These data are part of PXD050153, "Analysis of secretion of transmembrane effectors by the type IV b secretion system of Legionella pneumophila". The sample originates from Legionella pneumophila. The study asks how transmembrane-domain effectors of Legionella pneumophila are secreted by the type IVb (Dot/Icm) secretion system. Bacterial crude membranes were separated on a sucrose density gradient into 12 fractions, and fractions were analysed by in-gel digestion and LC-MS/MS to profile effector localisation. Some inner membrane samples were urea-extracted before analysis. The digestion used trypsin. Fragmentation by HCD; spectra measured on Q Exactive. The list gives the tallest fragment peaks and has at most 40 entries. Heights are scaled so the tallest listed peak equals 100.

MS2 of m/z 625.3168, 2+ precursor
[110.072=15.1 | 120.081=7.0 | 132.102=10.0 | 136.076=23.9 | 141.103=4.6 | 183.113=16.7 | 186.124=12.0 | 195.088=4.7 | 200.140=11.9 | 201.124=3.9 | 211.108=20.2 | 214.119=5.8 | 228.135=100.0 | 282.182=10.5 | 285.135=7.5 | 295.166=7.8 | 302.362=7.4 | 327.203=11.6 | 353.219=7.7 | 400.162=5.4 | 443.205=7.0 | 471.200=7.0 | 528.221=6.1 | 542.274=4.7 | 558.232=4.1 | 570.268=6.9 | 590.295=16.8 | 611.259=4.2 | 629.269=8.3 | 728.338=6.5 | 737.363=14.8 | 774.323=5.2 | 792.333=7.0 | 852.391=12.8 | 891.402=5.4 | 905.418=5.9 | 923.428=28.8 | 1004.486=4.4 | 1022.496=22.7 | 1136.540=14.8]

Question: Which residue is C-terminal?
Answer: L/I, that is, leucine or isoleucine.

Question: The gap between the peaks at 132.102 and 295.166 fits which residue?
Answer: The spacing of 163.064 matches tyrosine (Y), whose residue mass is 163.063.

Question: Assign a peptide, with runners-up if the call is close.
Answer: INVADFHGTYL
Match confidence: secure
Next best: none

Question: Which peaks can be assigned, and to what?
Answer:
110.072	H immonium
120.081	F immonium
132.102	y(1)
136.076	Y immonium
186.124	int NV-CO
195.088	int HG
200.140	a(2)
211.108	b(2)-NH3
214.119	int NV
228.135	b(2)
285.135	int FH
295.166	y(2)
327.203	b(3)
400.162	int DFH
443.205	int FHGT
471.200	int ADFH
590.295	y(5)
737.363	y(6)
852.391	y(7)
905.418	y(8)-H2O
923.428	y(8)
1004.486	y(9)-H2O
1022.496	y(9)
1136.540	y(10)